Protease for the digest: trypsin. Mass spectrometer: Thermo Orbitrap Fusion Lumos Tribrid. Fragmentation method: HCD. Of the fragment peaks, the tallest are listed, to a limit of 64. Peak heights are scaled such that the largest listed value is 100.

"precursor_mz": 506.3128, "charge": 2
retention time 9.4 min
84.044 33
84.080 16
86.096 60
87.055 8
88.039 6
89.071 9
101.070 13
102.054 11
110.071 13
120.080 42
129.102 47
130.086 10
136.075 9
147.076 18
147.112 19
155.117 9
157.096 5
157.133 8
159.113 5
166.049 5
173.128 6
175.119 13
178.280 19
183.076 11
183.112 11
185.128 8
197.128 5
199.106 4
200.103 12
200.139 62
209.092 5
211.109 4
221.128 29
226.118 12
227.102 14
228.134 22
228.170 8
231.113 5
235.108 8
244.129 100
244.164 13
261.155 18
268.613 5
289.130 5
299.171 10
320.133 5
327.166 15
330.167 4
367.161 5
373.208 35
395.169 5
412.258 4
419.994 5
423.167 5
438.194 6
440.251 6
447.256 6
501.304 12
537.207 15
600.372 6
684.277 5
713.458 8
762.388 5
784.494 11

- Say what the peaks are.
  84.04 (immonium E-H2O) | 84.08 (immonium K-NH3) | 86.10 (immonium L/I) | 87.06 (a1) | 102.05 (immonium E) | 129.10 (y1-H2O) | 130.09 (y1-NH3) | 147.11 (y1) | 200.14 (a2) | 211.11 (b2-NH3) | 228.13 (b2) | 299.17 (b3) | 373.21 (y3) | 412.26 (b4) | 501.30 (y4) | 600.37 (y5) | 713.46 (y6) | 784.49 (y7)

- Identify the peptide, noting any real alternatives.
  NLALVKPEK
Confidence: near certain
Lower-ranked matches: none

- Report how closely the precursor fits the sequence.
  Calculated m/z: 506.3135; error: -1.4 ppm.

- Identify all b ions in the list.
  b2, b3 and b4.

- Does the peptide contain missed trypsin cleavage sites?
  Missed sites: 0.